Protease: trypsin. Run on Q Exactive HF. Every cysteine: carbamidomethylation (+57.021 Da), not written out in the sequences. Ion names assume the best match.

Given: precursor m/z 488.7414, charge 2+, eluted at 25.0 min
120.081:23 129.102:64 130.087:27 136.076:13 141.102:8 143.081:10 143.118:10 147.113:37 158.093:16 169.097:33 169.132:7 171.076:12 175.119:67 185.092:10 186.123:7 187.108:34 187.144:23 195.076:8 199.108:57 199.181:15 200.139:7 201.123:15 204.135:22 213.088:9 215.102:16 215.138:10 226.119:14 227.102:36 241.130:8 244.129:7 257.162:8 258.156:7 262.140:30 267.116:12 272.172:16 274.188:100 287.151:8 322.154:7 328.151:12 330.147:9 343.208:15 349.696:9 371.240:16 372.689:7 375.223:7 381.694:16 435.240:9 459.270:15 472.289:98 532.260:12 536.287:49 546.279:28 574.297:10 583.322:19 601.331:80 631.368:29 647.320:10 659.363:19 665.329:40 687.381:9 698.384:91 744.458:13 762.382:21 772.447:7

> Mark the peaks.
175.119: y1; 322.154: y2; 435.240: y3; 536.287: y4; 665.329: y5; 762.382: y6; 381.694: y6²⁺; 215.102: b2; 158.093: y1-NH3; 258.156: y2-CH4SO; 371.240: y3-CH4SO; 472.289: y4-CH4SO; 601.331: y5-CH4SO; 647.320: y5-H2O; 698.384: y6-CH4SO; 349.696: y6-CH4SO²⁺; 372.689: y6-H2O²⁺; 187.108: a2; 328.151: int(PET)

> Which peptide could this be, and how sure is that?
VDPETLM(+15.99)R
Conf.: 99%
Alternatives: none